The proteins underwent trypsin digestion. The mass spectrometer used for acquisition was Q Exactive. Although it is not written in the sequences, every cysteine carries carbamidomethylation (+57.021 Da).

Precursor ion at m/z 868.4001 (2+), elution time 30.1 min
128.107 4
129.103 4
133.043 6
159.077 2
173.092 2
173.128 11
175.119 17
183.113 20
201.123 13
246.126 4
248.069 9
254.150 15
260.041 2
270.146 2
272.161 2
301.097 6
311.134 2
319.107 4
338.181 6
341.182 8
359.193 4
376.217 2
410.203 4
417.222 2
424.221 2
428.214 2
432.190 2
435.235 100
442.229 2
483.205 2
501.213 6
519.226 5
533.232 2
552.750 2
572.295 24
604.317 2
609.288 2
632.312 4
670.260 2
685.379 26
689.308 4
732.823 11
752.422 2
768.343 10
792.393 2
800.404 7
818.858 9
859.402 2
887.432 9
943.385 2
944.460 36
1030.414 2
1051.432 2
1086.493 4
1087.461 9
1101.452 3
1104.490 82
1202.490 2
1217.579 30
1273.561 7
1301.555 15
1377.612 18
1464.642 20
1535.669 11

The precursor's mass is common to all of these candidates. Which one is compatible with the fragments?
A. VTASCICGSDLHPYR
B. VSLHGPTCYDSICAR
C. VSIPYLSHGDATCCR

Selected: A, VTASCICGSDLHPYR.

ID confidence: almost certain
Identified fragments:
ion	m/z
C(cam) immonium	133.043
int AS	159.077
int TA	173.092
a2	173.128
y1	175.119
b2-H2O	183.113
b2	201.123
int SC	248.069
b3-H2O	254.150
b3	272.161
int ASC-H2O	301.097
int ASC	319.107
y2	338.181
b4-H2O	341.182
b4	359.193
y3-H2O	417.222
int ASCI	432.190
y3	435.235
b5-H2O	501.213
b5	519.226
y9 2+	552.750
y4	572.295
a6	604.317
y10 2+	609.288
b6	632.312
y5	685.379
y11 2+	689.308
y12 2+	732.823
y13 2+	768.343
y6	800.404
y14 2+	818.858
prec-H2O 2+	859.402
y7	887.432
y8	944.460
b10	1051.432
y9-H2O	1086.493
y9-NH3	1087.461
y9	1104.490
y10	1217.579
a12	1273.561
b12	1301.555
y11	1377.612
y12	1464.642
y13	1535.669